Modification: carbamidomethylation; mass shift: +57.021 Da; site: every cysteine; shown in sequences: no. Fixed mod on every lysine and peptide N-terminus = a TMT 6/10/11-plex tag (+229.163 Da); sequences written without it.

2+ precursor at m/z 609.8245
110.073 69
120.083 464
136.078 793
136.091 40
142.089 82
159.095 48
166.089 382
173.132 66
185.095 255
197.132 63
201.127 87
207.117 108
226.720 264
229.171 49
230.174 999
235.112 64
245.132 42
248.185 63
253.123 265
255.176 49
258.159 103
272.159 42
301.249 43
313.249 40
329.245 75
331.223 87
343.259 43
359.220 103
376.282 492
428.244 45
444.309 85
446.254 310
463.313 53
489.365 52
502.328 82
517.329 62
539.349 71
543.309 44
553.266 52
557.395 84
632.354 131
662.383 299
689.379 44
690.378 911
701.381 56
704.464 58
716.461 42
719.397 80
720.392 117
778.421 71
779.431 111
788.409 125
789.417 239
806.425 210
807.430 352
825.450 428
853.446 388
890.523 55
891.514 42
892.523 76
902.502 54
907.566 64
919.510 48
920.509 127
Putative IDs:
1. ESPFYLSF	0.99
Error: +14.2 ppm; Share of listed intensity explained: 54%; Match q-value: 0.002; Observed mass: 1217.634 Da; Specificity: one end was not made by the enzyme; Order taken from the database: none
Assigned peaks: 120.083 F immonium; 136.078 Y immonium; 166.089 y1; 230.174 whole tag; 235.112 y2-H2O; 253.123 y2; 331.223 a1; 359.220 b1; 428.244 b2-H2O; 446.254 b2; 543.309 b3; 662.383 a4; 690.378 b4; 825.450 a5; 853.446 b5

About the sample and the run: Taxonomy: Arabidopsis thaliana. Sample conditions: material: whole seedlings. Digestion was done with trypsin. Tandem mass spectra were obtained on Q Exactive by means of HCD fragmentation.